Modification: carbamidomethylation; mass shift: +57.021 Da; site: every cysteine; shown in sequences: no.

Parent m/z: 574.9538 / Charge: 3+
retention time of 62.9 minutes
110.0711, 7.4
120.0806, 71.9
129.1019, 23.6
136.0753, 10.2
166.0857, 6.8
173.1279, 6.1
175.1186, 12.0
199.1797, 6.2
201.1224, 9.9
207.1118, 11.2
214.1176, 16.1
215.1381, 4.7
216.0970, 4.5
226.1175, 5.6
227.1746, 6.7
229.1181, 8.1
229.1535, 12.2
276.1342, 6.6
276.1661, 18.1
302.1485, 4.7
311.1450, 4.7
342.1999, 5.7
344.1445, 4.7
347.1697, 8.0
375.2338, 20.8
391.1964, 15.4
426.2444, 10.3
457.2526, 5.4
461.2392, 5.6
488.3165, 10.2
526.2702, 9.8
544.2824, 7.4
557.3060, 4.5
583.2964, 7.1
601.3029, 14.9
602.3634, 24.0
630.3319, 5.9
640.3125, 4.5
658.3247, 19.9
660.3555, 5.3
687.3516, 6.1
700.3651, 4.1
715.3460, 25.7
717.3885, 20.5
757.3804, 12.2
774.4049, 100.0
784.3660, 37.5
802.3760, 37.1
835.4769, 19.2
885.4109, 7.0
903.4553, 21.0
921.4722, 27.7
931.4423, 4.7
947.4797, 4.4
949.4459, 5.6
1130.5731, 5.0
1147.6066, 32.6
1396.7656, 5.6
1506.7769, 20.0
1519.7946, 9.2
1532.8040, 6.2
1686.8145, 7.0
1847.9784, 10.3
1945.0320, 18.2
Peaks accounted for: y1 175.12 | y2 276.17 | y3 375.23 | y4 488.32 | y5 602.36 | y6 717.39 | y7 774.40 | y8 921.47 | y8++ 461.24 | b5 457.25 | b6 544.28 | b7 601.30 | b8 658.32 | b9 715.35 | b10 802.38 | b11 949.45 | y6-NH3 700.37 | y7-NH3 757.38 | y8-H2O 903.46 | b6-H2O 526.27 | b7-H2O 583.30 | b8-H2O 640.31 | b10-H2O 784.37 | b11-H2O 931.44 | a8 630.33 | a9 687.35 | VT-CO internal 173.13 | VT internal 201.12 | VGG internal 214.12 | imm. F 120.08
Proposed peptides:
1. RSVGGSGGGSFGDNLVTR: 0.99
Precursor mass error: -2.9 ppm | Explained intensity: 64% | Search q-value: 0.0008 | Observed mass: 1721.840 Da | Order not shown by the fragments: R1-G5

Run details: In terms of species, the sample is from Mus musculus. No protease digestion was performed before the peptides were measured. Instrument used: Q Exactive.